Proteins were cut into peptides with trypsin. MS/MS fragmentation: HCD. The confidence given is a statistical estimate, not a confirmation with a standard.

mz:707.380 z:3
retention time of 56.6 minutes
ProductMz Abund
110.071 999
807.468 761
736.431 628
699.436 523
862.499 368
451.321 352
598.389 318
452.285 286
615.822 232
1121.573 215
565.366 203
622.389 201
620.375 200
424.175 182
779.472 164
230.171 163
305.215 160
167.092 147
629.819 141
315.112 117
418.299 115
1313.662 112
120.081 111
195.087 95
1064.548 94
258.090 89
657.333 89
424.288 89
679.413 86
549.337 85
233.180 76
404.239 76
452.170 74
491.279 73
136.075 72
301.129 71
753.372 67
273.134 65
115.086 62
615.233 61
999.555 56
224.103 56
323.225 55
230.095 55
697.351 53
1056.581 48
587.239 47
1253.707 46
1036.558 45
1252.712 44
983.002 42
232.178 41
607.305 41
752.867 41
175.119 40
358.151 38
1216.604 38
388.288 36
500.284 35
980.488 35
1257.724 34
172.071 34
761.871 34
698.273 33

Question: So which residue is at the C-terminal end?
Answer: Lysine (K).

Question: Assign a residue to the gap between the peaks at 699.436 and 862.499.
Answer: The residue mass of tyrosine (Y) is 163.063, which matches the gap of 163.063.

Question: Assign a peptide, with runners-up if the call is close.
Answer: (+304.21)-FLGNAPC(+57.02)GHYTFK(+304.21) [confident, 99%]

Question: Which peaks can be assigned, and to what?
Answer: 110.071 is immonium H | 120.081 is immonium F | 136.075 is immonium Y | 167.092 is GH-CO internal | 172.071 is GN internal | 195.087 is GH internal | 230.095 is PC(+57.02)-CO internal | 258.090 is PC(+57.02) internal | 273.134 is HY-CO internal | 301.129 is HY internal | 305.215 is intact tag | 315.112 is PC(+57.02)G internal | 358.151 is GHY internal | 424.288 is a1+ | 451.321 is y1+ | 452.170 is PC(+57.02)GH internal | 452.285 is b1+ | 491.279 is y5-H2O++ | 500.284 is y5++ | 565.366 is b2+ | 598.389 is y2+ | 615.233 is PC(+57.02)GHY internal | 622.389 is b3+ | 629.819 is b9++ | 657.333 is y8++ | 699.436 is y3+ | 736.431 is b4+ | 752.867 is b11-H2O++ | 753.372 is b11-H2O++ isotope | 761.871 is b11++ | 779.472 is a5+ | 807.468 is b5+ | 862.499 is y4+ | 999.555 is y5+ | 1036.558 is a7+ | 1056.581 is y6+ | 1064.548 is b7+ | 1121.573 is b8+ | 1216.604 is y7+ | 1313.662 is y8+

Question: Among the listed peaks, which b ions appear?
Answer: b1, b2, b3, b4, b5, b7, b8, b9 and b11.